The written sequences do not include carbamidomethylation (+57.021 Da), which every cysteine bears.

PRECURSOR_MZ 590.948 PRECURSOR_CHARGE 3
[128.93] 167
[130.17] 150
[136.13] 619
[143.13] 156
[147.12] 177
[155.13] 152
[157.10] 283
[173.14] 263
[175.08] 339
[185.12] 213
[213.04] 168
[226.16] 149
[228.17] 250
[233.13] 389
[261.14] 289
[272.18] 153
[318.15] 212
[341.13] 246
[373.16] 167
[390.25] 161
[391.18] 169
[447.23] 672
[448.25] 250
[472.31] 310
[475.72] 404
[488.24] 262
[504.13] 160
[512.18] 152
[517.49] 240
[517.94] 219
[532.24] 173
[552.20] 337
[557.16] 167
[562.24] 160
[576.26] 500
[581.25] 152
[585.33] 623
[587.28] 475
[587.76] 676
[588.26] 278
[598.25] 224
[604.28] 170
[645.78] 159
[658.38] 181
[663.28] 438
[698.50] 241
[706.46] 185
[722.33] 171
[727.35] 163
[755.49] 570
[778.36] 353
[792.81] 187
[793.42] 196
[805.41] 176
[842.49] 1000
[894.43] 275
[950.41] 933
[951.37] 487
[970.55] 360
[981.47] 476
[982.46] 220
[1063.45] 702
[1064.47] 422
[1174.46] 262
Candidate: YGPYVQLGDDSEGSKR (very high, 98%)
Modified residues: none; Elemental formula: C76H115N21O28; Calculated monoisotopic mass: 1769.8220 Da; Matched intensity: 44%; From protein: DNA topoisomerase 1 (topA, Q11AC4); Location: 683-698; Taxon: Trichodesmium erythraeum; Precursor neutral mass: 1769.822 Da; Order taken from the database: Y1-P3, V5-Q6, G8-D9, S14-K15
Peak assignments: 950.41 [y(9)], 1063.45 [y(10)], 447.23 [y(4)], 136.13 [immonium Y], 576.26 [y(5)], 951.37 [y(9) iso1], 663.28 [y(6)], 1064.47 [y(10) iso1], 475.72 [y(9)²⁺], 778.36 [y(7)], 175.08 [y(1)], 157.10 [y(1)-H2O], 488.24 [b(9)-H2O²⁺], 1174.46 [y(11)-NH3], 448.25 [y(4) iso1], 598.25 [b(11)²⁺], 318.15 [b(3)], 793.42 [a(7)], 532.24 [y(10)²⁺], 373.16 [y(3)-NH3], 727.35 [y(13)²⁺], 390.25 [y(3)], 562.24 [b(5)-H2O], 645.78 [y(12)²⁺]

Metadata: Origin (species): Trichodesmium erythraeum IMS101. Conditions of this sample: strain: IMS101. The peptides come from proteins digested with trypsin. Instrument for these spectra: Orbitrap Fusion. Low-resolution MS/MS; allow 0.5 m/z on fragment masses.